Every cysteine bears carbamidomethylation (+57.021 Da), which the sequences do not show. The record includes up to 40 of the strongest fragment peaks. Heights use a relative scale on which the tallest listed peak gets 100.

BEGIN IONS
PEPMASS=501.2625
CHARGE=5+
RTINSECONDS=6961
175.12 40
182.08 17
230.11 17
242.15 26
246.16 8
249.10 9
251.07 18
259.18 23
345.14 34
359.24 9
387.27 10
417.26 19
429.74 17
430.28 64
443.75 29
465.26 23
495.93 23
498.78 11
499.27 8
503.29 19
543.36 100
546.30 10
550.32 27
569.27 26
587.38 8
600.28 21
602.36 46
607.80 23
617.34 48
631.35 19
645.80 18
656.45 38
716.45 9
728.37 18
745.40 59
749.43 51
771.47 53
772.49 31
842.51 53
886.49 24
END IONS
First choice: KSTDHPKYSDMIVAAIQAEKNR
Posterior probability: 0.90
Next best: none close
Modified residues: none
Chemical formula: C107H176N32O35S
Calculated mass: 2501.2697 Da
Explained intensity: 30%
Cleavages seen: 10 of 21
Protein: Histone H1.0 (H1-0, P07305)
Protein positions: 21-42
Protein's organism: Homo sapiens
Neutral mass: 2501.276 Da
Residues whose order the peaks leave open: K1-H5, P6-M11, V13-A14, K20-N21
Annotated peaks: y1 = 175.12, y3 = 417.26, y4 = 546.30, y5 = 617.34, y6 = 745.40, y7²⁺ = 429.74, y8²⁺ = 465.26, y10²⁺ = 550.32, b5 = 569.27, b11²⁺ = 645.80, y6-NH3 = 728.37, int VAA = 242.15

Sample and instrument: The sample originates from Homo sapiens. Sample conditions: material: colon mucosa biopsy; clinical group: rheumatoid arthritis, gastrointestinal healthy; method: label-free LC-MS/MS, Q Exactive Plus, positive DDA. The digest was prepared with trypsin. Note that fragmentation was by HCD.